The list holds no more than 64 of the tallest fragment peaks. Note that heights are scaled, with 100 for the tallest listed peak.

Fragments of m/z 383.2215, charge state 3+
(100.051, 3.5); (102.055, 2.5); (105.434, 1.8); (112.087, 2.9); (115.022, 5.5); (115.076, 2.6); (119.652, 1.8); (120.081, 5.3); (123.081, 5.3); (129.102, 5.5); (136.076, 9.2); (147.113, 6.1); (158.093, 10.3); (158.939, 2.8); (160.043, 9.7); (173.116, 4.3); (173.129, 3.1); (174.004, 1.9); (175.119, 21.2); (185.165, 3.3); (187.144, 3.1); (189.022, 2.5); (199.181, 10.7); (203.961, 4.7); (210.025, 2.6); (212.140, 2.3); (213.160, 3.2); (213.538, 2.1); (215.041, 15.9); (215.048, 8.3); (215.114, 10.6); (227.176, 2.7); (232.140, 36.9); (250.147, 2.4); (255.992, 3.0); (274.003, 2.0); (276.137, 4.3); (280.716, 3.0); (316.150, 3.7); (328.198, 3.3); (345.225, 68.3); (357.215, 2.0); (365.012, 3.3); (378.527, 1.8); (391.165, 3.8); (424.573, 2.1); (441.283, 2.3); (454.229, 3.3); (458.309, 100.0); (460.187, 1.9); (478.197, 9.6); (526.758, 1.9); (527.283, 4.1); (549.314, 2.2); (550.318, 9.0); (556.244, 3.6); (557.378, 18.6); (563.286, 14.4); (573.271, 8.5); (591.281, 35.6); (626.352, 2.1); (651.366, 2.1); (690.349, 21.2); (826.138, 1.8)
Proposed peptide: M[Oxidation]KDSLVLLGR (confidence 99%)
Modifications: oxidation on M1
Elemental formula: C49H90N14O15S
Calculated mass: 1146.6431 Da
Precursor error: -0.4 ppm
Matched intensity: 73%
Bonds covered: 8 of 9
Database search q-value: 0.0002
Taxon: Homo sapiens
Observed mass: 1146.643 Da
Stretches of unproven order: M1-K2
Fragment ions:
175.119: y1
232.140: y2
345.225: y3
173.116: y3^2
458.309: y4
557.378: y5
276.137: b2
391.165: b3
478.197: b4
591.281: b5
690.349: b6
158.093: y1-NH3
215.114: y2-NH3
328.198: y3-NH3
441.283: y4-NH3
212.140: b2-CH4SO
460.187: b4-H2O
527.283: b5-CH4SO
573.271: b5-H2O
626.352: b6-CH4SO
563.286: a5
185.165: int(LV-CO)
199.181: int(LL-CO)
213.160: int(LV)
227.176: int(LL)
316.150: int(DSL)
112.087: immonium R-NH3

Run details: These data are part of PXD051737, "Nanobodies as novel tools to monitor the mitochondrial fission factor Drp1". The biological material was derived from Homo sapiens. Conditions of this sample: strain: HEK293; material: cell lysate pull-down (bound fraction); extract: nanotrap immunoprecipitation. enzyme=trypsin. Instrument: Q Exactive HF. Fragments with a clear isotope pattern were recalculated as singly charged ions.